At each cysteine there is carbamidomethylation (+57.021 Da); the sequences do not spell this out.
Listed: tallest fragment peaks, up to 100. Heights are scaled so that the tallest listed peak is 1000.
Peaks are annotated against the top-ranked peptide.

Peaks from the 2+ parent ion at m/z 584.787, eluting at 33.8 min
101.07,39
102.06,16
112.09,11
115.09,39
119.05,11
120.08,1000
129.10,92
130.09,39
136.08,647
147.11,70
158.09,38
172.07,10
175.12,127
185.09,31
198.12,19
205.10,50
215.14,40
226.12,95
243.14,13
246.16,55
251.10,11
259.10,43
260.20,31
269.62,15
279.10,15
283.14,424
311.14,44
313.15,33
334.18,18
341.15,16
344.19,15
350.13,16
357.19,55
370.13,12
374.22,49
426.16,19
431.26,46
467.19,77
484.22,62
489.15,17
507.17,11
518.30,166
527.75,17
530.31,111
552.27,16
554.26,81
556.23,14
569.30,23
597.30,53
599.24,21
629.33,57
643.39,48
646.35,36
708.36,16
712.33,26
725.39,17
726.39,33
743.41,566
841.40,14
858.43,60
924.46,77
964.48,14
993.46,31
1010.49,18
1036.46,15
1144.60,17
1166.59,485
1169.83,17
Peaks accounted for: imm(F) at 120.08; imm(Y) at 136.08; y7+ at 743.41; a2+ at 283.14; y5+ at 518.30; internal-PQ at 226.12; y1-H2O+ at 129.10; y1+ at 147.11; internal-PQSGN at 484.22; y8+ at 858.43; y6-NH3+ at 629.33; internal-PQSGNI at 597.30; y4+ at 431.26; b2+ at 311.14; internal-SGN at 259.10; imm(Q) at 101.07; y1-NH3+ at 130.09; y6+ at 646.35; internal-PQS at 313.15; y7-NH3+ at 726.39; y2+ at 260.20; b3+ at 426.16; internal-PQ-CO at 198.12; y7-H2O+ at 725.39; internal-DPQ at 341.15; internal-YD at 279.10; internal-YD-CO at 251.10; internal-GN at 172.07
First choice: FYDPQSGNIK [firm, 99%]
Modified residues: none
Elemental formula: C53H77N13O17
Calculated monoisotopic mass: 1167.5560 Da
Explained intensity: 68%
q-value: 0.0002
From protein: ABC transporter ATP-binding protein (FUT82_04295, A0A0B7GTA9)
Precursor neutral mass: 1167.559 Da
Order not fixed by the main ion series: F1-Y2, G7-N8

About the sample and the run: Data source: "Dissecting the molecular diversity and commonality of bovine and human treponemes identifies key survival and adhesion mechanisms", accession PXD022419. Sample details: material: cell pellet. The protease used was trypsin. MS instrument: Q Exactive.